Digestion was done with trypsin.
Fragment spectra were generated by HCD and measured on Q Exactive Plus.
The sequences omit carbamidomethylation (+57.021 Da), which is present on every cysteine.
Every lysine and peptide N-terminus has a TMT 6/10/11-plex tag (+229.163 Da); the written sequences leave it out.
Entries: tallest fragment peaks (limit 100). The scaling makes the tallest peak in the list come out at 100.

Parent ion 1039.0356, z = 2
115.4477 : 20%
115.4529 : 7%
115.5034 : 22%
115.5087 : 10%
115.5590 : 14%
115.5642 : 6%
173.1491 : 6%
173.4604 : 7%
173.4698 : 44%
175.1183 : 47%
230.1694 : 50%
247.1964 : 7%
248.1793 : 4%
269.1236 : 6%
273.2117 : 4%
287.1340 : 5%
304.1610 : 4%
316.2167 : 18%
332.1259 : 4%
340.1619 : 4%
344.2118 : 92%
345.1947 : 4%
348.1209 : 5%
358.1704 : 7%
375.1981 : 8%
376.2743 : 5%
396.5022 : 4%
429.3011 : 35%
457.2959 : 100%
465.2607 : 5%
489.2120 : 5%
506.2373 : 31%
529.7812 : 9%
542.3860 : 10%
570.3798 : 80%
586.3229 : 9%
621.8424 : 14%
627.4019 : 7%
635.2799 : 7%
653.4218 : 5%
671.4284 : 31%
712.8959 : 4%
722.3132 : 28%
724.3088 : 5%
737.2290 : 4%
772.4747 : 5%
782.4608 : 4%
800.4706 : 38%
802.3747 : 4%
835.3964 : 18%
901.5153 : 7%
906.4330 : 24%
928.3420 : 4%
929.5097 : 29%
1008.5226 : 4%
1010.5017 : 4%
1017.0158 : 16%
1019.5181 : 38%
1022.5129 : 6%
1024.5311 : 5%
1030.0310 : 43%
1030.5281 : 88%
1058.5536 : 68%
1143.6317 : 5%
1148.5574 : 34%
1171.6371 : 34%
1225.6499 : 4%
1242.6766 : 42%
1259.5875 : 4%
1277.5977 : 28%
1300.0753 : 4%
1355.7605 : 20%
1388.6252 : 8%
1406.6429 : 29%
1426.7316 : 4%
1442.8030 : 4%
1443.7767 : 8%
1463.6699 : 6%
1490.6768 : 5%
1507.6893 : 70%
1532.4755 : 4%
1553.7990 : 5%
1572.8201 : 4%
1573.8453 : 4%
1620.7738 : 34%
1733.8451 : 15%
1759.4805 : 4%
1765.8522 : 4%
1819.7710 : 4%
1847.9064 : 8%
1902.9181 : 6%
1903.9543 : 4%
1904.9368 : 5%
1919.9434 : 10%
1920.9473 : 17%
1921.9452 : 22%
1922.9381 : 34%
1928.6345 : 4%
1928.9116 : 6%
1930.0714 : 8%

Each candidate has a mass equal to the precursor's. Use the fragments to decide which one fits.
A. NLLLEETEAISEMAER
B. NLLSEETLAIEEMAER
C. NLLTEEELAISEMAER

C: NLLTEEELAISEMAER. How many b and y ions match? 18 for A, 12 for B and 26 for C.

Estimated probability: 99%
Peak assignments:
175.1183	y1
230.1694	intact tag
287.1340	y2-NH3
304.1610	y2
316.2167	a1
332.1259	int EMA
344.2118	b1
348.1209	int SEM
358.1704	y3-NH3
375.1981	y3
429.3011	a2
457.2959	b2
489.2120	y4-NH3
506.2373	y4
542.3860	a3
570.3798	b3
635.2799	y5
653.4218	b4-H2O
671.4284	b4
722.3132	y6
772.4747	a5
782.4608	b5-H2O
800.4706	b5
802.3747	y14-NH3++
835.3964	y7
901.5153	a6
906.4330	y8
929.5097	b6
1019.5181	y9
1030.0310	parent-H2O++
1030.5281	parent-NH3++
1058.5536	b7
1148.5574	y10
1171.6371	b8
1225.6499	b9-NH3
1242.6766	b9
1259.5875	y11-H2O
1277.5977	y11
1355.7605	b10
1388.6252	y12-H2O
1406.6429	y12
1442.8030	b11
1490.6768	y13-NH3
1507.6893	y13
1620.7738	y14
1733.8451	y15